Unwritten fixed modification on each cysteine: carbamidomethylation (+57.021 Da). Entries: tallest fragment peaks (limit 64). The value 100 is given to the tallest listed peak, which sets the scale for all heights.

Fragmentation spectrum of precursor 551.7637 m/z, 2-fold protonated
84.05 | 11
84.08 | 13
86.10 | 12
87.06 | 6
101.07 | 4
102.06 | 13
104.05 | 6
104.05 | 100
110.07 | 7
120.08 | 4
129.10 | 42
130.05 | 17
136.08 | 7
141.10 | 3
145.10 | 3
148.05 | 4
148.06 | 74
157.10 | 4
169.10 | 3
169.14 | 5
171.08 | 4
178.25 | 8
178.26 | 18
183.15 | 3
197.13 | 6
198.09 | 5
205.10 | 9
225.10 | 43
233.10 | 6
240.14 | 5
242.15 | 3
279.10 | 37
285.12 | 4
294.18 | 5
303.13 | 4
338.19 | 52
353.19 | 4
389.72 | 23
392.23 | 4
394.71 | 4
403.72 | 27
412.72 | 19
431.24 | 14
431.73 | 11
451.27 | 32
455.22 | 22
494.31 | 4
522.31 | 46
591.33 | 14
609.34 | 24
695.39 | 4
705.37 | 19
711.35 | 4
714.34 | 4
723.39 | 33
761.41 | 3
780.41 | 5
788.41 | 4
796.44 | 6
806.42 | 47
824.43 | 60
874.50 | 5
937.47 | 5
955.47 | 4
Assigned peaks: 84.05 [immonium E-H2O]; 86.10 [immonium L/I]; 87.06 [immonium N]; 102.06 [immonium E]; 104.05 [immonium M]; 110.07 [immonium H]; 130.05 [y(1)-H2O]; 148.06 [y(1)]; 205.10 [internal TM-CO]; 225.10 [b(2)]; 233.10 [internal TM]; 279.10 [y(2)]; 285.12 [internal SNT-H2O]; 303.13 [internal SNT]; 338.19 [b(3)]; 353.19 [b(7)-H2O 2+]; 403.72 [b(8)-H2O 2+]; 412.72 [b(8) 2+]; 451.27 [b(4)]; 494.31 [a(5)]; 522.31 [b(5)]; 591.33 [b(6)-H2O]; 609.34 [b(6)]; 695.39 [a(7)]; 705.37 [b(7)-H2O]; 723.39 [b(7)]; 796.44 [a(8)]; 806.42 [b(8)-H2O]; 824.43 [b(8)]; 937.47 [b(9)-H2O]; 955.47 [b(9)]
Interpretation: SHILASNTME
Match probability: 99%
Modifications: none; Calculated monoisotopic mass: 1101.5125 Da; Precursor mass error: +0.4 ppm; Backbone bonds with an ion: 8 of 9; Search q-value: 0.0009; Source protein: Protein SON (SON, P18583); Protein positions: 713-722; Organism: Homo sapiens

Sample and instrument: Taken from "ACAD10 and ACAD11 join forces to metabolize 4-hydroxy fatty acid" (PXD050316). The sample material stems from Homo sapiens. Recorded for this sample: material: cell lysate affinity pull-down; extract: anti-HA pull-down. The proteins underwent Glu-C digestion. Spectra were acquired by HCD fragmentation; the instrument was Orbitrap Fusion Lumos.